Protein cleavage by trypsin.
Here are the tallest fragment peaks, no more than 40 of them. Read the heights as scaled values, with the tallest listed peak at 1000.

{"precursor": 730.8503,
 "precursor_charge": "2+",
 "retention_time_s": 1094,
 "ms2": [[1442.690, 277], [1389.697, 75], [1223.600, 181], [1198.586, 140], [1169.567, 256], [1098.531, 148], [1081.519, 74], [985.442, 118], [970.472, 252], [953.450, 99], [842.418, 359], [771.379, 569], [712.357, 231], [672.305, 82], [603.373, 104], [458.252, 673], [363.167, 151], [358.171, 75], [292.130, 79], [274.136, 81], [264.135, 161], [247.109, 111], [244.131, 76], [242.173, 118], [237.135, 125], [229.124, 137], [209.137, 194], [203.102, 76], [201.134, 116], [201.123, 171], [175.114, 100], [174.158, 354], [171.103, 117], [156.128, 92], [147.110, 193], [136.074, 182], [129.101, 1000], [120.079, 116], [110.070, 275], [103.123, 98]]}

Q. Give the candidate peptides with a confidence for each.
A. QYAQQAPTDPWR (confident)

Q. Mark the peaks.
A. 458.25 -> y3; 771.38 -> y6; 842.42 -> y7; 1169.57 -> y10; 970.47 -> y8; 136.07 -> imm(Y); 264.14 -> a2; 363.17 -> b3; 1098.53 -> y9; 985.44 -> b9-H2O; 953.45 -> y8-NH3; 672.31 -> b6-H2O; 292.13 -> b2; 1081.52 -> y9-NH3

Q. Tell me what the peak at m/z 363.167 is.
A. Ion: b3. m/z: 363.167. Corresponds to the first 3 residues (QYA), charge 1+.

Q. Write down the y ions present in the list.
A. y3, y6, y7, y8, y9 and y10.

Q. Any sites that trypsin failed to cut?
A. None.